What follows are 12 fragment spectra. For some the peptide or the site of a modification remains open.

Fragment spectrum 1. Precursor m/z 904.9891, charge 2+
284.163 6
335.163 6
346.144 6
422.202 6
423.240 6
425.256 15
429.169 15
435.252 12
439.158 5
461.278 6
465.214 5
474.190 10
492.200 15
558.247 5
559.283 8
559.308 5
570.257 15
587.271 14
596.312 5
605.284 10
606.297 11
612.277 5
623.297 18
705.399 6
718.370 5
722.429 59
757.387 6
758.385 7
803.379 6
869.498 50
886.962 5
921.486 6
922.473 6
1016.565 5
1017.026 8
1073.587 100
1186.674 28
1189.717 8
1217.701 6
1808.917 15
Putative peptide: SSFSTLLGFFPSIIHR, probability 90%
Calculated monoisotopic mass: 1807.9621 Da
Matched intensity: 52%
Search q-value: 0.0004
Observed mass: 1807.964 Da
Marked peaks:
ion	m/z
b6	623.297
y6-17	705.399
b7-18	718.370
y6	722.429
y7	869.498
b9-18	922.473
y8	1016.565
y9	1073.587
y10	1186.674

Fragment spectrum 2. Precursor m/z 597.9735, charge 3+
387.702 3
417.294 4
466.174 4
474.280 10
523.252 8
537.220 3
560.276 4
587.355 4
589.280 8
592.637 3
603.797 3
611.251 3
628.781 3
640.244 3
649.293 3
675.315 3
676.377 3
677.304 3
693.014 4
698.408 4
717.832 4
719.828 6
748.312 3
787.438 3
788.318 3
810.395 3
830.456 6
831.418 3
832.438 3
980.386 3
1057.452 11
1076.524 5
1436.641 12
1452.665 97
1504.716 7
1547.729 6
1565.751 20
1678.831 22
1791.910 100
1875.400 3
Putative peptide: LLIPVAEGMNEIWLR and a calcium ion in place of two protons (+37.947 Da), position not fixed by the fragments, probability 90%
Source protein: Fermitin family homolog 2 (Fermt2, Q8CIB5)
Observed mass: 1790.899 Da
Marked peaks:
ion	m/z
y3	474.280
y4	587.355
y10^2+	628.781
y5-18	698.408
y12-18^2+	717.832
y6	830.456
b8	831.418
b10	1076.524
y12	1452.665
b13	1504.716
y13-18	1547.729
y13	1565.751
y14	1678.831
precursor	1791.910

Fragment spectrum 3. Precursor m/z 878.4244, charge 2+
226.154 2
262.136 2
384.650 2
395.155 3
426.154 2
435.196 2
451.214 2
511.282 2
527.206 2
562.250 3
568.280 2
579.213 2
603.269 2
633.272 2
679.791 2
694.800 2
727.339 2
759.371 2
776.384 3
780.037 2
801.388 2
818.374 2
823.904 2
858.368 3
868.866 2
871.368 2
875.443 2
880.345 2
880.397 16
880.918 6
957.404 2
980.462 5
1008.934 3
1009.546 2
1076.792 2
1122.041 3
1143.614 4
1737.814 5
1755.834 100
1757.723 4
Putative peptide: HQC(+57.02)TSGPIVTLQGN(+0.98)DK, probability 20%; or HQC(+57.02)TSGPIVTLQ(+0.98)GNDK, probability 20%
The fragments leave the site open.
Observed mass: 1754.834 Da
Marked peaks for the leading candidate:
ion	m/z
y2	262.136
b3	426.154
b4	527.206
y5	562.250
y7	776.384
y15-17^2+	801.388
y8	875.443
b9	980.462
precursor	1755.834

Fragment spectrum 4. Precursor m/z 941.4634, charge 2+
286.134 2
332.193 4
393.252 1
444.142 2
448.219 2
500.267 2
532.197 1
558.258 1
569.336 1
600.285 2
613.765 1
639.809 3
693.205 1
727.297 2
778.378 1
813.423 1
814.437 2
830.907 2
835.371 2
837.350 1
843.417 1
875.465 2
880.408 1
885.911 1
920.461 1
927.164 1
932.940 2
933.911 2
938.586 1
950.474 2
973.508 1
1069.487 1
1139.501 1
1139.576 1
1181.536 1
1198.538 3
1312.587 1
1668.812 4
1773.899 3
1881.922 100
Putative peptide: LTVADALEPVQFEDGQK with a sodium ion in place of a proton (+21.982 Da); the site is not settled, probability 40%
Observed mass: 1880.912 Da
Marked peaks:
ion	m/z
y3	332.193
b5	500.267
y6-18	727.297
b8	813.423
precursor-17^2+	932.940
y9	1069.487
y10	1198.538
precursor	1881.922

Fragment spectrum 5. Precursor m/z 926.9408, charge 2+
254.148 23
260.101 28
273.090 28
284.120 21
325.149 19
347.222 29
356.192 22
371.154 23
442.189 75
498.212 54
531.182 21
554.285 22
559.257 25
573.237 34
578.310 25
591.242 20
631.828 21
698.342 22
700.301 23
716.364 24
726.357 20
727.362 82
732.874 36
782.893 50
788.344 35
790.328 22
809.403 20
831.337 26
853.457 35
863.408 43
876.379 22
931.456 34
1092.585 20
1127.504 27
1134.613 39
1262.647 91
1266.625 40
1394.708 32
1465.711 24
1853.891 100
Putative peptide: not identified
Observed mass: 1851.867 Da

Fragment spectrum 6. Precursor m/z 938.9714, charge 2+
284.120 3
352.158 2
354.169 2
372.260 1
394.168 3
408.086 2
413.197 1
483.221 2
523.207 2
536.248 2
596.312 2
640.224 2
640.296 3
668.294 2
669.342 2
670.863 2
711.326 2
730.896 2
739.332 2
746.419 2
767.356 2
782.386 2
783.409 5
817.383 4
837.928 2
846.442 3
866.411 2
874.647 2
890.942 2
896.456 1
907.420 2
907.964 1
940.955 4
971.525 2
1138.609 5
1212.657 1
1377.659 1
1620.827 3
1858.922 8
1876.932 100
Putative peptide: GQAGPEGAAPAPEEDKKPK, probability 90%
Calculated monoisotopic mass: 1875.9327 Da
Matched intensity: 68%
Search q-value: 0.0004
Source protein: Hypoxia up-regulated protein 1 (Hyou1, Q9JKR6)
Observed mass: 1875.928 Da
Marked peaks:
ion	m/z
y3	372.260
b5-17	394.168
b6-17	523.207
y11-18^2+	596.312
b8	668.294
b9	739.332
b17^2+	817.383
y17-17^2+	837.928
y17^2+	846.442
b11	907.420
y10	1138.609
y16	1620.827
precursor	1876.932

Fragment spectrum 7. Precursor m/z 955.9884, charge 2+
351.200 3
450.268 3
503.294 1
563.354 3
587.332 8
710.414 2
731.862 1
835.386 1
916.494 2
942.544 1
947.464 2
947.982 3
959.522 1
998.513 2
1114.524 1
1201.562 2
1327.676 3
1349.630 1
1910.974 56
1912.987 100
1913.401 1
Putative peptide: (+26.02)-PNIVLFSGSSHQDLSQR, probability 35%
Observed mass: 1909.962 Da
Marked peaks:
ion	m/z
b3	351.200
b4	450.268
y4	503.294
b5	563.354
b6	710.414
precursor-17^2+	947.464
y10	1114.524
y11	1201.562
precursor	1910.974

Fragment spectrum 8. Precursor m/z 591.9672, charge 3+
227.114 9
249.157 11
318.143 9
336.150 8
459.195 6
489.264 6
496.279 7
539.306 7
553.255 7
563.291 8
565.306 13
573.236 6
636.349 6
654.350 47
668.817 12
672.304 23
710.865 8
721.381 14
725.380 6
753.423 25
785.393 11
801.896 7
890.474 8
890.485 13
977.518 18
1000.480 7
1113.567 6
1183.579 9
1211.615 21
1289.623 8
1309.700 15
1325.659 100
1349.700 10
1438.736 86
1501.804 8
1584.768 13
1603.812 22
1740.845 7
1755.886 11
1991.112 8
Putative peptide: ATYLNSFSHVGTGIVHA, probability 99%
Calculated monoisotopic mass: 1772.8846 Da
Matched intensity: 62%
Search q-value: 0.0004
Source protein: Collagen alpha-2(VI) chain (Col6a2, Q02788)
Observed mass: 1772.880 Da
Marked peaks:
ion	m/z
y2	227.114
b3-18	318.143
b3	336.150
SFSH internal	459.195
y10^2+	489.264
y5	496.279
b5	563.291
y7-18	636.349
y7	654.350
y14-18^2+	710.865
y8	753.423
y9	890.485
y10	977.518
y12	1211.615
y13	1325.659
y14	1438.736
y15-17	1584.768

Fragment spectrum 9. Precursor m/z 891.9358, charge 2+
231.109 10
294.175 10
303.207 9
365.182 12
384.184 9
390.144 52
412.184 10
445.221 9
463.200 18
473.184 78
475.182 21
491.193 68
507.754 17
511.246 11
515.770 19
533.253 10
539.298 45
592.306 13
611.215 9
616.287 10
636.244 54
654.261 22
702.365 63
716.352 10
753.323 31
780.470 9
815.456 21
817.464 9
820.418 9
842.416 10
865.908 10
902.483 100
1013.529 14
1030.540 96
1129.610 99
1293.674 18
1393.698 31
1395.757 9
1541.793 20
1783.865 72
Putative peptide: C(+39.99)VFTYVQSLYNHLR, probability 90%
Calculated monoisotopic mass: 1781.8559 Da
Matched intensity: 72%
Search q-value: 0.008
Observed mass: 1781.857 Da
Marked peaks:
ion	m/z
b3	390.144
FTY internal	412.184
a4	463.200
b4-18	473.184
b4	491.193
y8^2+	515.770
y4	539.298
b5-18	636.244
b5	654.261
y5	702.365
b6	753.323
y6	815.456
y13^2+	820.418
y7	902.483
y8-17	1013.529
y8	1030.540
y9	1129.610
y11	1393.698

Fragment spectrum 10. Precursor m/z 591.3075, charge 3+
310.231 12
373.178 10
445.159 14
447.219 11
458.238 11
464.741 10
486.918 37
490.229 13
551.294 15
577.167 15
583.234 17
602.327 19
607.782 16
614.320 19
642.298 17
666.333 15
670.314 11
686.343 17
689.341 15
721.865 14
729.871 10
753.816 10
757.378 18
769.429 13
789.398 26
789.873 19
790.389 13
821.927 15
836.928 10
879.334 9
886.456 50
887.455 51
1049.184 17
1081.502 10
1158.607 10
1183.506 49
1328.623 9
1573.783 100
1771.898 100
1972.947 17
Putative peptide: VVDKGN(+0.98)GSKPTSPEEVK, probability 85%
Calculated monoisotopic mass: 1770.9000 Da
Matched intensity: 38%
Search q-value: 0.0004
Source protein: Collagen alpha-1(XIV) chain (Col14a1, Q80X19)
Observed mass: 1770.901 Da
Marked peaks:
ion	m/z
y14^3+	486.918
y10^2+	551.294
b6	614.320
y14^2+	729.871
y7	789.398
y16^2+	836.928
b9	886.456
b9 13C	887.455
y11	1158.607
y15	1573.783

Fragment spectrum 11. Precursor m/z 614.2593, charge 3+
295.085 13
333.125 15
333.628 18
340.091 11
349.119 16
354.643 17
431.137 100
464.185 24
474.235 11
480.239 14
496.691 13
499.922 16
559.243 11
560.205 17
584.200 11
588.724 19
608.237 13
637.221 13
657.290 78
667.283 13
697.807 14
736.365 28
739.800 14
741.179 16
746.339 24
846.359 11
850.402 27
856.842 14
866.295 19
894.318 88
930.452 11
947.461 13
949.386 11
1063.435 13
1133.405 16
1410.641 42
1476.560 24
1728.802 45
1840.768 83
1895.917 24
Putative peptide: M(+15.99)WD(-18.01)PHNDPNAQGDAFK, probability 70%; or MW(+15.99)D(-18.01)PHNDPNAQGDAFK, probability 10%
The fragments leave the site open.
Source protein: U1 small nuclear ribonucleoprotein 70 kDa (Snrnp70, Q62376)
Observed mass: 1839.756 Da
Marked peaks for the leading candidate:
ion	m/z
b5^2+	333.125
b3	431.137
PHND internal	464.185
y9^2+	474.235
y4	480.239
b10^2+	588.724
y12^2+	657.290
y7	736.365
y8	850.402
b7	894.318
y9	947.461
y13	1410.641
b13	1476.560
precursor	1840.768

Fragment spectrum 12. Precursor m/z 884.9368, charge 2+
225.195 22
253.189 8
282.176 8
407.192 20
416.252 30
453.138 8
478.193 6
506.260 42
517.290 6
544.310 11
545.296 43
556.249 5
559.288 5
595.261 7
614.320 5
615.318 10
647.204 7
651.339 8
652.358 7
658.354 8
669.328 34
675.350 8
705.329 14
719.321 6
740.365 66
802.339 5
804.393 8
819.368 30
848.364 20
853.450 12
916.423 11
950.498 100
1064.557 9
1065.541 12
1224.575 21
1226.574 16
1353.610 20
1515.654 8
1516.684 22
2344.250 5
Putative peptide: (+26.02)-LLYEC(+57.02)NPIAYVMEK, probability 90%
Calculated monoisotopic mass: 1767.8576 Da
Matched intensity: 76%
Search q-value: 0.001
Observed mass: 1767.859 Da
Marked peaks:
ion	m/z
a2	225.195
b2	253.189
y3	407.192
b3	416.252
y4	506.260
PIAYV internal	544.310
b4	545.296
y5	669.328
PIAYVM internal	675.350
b5	705.329
y6	740.365
b6-17	802.339
b6	819.368
y7	853.450
b7	916.423
y8	950.498
y9	1064.557
y10	1224.575
y11	1353.610
y12	1516.684

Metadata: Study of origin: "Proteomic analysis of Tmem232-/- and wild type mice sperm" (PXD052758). Sampled organism(s): Mus musculus. The study asks how loss of the transmembrane protein TMEM232 causes immotile, malformed sperm and male infertility in mice. Sperm from caudal epididymides of three Tmem232 knockout and three wild-type adult mice were compared by TMT-labelled quantitative proteomics. Protein cleavage by trypsin. Measured on timsTOF Pro. Note that fragments of known charge are reported as if singly charged.